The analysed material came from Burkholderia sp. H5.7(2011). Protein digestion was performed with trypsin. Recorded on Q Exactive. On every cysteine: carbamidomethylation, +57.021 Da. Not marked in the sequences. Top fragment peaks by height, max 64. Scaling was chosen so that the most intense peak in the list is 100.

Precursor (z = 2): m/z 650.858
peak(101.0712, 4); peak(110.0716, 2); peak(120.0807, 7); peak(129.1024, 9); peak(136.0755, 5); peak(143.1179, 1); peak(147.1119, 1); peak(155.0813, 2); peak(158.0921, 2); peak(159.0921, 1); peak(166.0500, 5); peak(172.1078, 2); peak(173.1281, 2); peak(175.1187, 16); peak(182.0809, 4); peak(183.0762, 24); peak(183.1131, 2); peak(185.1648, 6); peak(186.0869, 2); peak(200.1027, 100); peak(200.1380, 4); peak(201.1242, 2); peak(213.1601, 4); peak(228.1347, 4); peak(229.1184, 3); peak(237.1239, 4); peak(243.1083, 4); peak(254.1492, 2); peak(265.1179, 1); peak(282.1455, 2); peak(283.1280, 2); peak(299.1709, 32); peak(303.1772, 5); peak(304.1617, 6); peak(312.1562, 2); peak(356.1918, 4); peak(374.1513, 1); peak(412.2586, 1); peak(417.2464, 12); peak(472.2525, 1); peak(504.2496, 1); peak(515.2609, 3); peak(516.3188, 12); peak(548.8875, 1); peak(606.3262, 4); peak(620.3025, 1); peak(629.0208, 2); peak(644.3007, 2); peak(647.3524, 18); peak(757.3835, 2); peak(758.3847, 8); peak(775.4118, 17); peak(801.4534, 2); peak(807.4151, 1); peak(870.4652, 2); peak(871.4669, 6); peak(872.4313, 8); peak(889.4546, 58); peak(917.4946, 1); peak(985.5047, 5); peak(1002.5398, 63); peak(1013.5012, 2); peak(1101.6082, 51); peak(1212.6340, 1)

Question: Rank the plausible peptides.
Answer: AQVLNQMVLER [firm, 99%]

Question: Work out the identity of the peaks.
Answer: Q immonium 101.0712 | y1-NH3 158.0921 | a2 172.1078 | y1 175.1187 | b2-NH3 183.0762 | internal VL-CO 185.1648 | b2 200.1027 | internal QV-CO 200.1380 | internal VL 213.1601 | internal QV 228.1347 | internal NQ 243.1083 | b3-NH3 282.1455 | b3 299.1709 | y2 304.1617 | internal LNQ 356.1918 | internal NQM 374.1513 | b4 412.2586 | y3 417.2464 | y4 516.3188 | y10-H2O(2+) 606.3262 | y5 647.3524 | y6-NH3 758.3847 | y6 775.4118 | y7-NH3 872.4313 | y7 889.4546 | y8-NH3 985.5047 | y8 1002.5398 | y9 1101.6082 | y10-NH3 1212.6340